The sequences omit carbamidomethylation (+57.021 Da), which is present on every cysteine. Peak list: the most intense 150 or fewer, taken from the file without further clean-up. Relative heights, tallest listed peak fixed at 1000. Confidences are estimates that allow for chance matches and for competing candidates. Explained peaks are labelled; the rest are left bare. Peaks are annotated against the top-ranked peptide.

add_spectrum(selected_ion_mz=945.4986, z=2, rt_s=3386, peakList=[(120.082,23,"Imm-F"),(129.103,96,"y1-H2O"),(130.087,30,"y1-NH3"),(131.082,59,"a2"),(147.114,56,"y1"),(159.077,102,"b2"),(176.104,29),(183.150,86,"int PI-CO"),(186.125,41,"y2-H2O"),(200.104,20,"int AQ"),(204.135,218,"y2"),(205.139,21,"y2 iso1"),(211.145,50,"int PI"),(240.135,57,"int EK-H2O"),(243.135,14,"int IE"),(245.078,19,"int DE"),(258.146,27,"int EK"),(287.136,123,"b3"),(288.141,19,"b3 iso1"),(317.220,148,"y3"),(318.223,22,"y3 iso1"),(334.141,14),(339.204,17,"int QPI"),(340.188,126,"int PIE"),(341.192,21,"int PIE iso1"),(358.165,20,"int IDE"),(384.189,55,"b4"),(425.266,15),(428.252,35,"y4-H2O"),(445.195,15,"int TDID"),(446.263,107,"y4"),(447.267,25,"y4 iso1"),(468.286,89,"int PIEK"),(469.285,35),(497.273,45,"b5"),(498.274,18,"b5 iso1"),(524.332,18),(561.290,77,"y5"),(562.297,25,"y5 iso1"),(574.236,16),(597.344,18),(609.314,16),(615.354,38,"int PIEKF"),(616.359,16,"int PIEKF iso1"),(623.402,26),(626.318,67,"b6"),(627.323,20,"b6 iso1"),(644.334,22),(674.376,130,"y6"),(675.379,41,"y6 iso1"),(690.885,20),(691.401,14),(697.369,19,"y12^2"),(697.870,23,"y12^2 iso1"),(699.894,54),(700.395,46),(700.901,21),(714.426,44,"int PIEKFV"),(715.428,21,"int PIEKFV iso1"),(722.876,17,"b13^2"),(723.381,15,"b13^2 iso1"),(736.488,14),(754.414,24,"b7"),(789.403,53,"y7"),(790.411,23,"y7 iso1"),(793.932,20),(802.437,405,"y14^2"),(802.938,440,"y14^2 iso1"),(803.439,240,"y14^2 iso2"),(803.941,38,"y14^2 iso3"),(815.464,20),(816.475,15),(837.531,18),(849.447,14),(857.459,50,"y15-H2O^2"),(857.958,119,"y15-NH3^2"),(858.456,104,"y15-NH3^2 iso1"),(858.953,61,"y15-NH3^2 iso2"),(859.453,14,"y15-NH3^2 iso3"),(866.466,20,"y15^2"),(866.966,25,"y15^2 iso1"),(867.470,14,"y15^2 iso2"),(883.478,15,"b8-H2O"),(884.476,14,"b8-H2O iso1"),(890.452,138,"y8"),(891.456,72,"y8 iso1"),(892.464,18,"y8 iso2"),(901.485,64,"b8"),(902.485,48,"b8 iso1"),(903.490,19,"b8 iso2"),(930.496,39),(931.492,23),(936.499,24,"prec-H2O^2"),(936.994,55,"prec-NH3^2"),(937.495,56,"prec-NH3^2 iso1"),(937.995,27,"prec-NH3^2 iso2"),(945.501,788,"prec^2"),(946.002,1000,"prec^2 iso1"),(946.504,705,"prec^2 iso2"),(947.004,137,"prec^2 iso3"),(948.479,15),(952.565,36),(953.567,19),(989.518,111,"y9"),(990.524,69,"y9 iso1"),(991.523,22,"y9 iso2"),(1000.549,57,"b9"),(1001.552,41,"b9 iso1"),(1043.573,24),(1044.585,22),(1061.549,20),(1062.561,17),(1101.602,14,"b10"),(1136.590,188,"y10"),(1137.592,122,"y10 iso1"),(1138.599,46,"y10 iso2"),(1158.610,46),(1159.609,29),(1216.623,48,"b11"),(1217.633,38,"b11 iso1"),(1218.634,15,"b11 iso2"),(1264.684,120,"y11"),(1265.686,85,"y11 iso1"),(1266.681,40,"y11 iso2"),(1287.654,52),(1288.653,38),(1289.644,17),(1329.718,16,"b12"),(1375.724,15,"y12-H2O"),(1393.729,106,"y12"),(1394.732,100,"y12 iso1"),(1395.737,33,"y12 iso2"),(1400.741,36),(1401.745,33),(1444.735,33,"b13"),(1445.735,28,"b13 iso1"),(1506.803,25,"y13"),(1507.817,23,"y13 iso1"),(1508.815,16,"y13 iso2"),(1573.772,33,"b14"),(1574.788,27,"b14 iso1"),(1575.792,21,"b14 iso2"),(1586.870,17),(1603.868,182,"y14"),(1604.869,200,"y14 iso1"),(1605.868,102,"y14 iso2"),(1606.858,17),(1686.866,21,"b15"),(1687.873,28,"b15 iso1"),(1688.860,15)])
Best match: SAQPIEKFVTDIDELGK
Chance of being right: 99%
Competing matches: -
Mods: none
Precursor mass error: +2.3 ppm
Intensity explained: 90%
Cleavages seen: 15 of 16
Protein match: Cyclin-dependent kinase 6 (CDK6, Q00534)
Measured neutral mass: 1888.983 Da

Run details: Taxonomy: Homo sapiens. The peptides result from digestion with trypsin. Fragment ions were generated by HCD.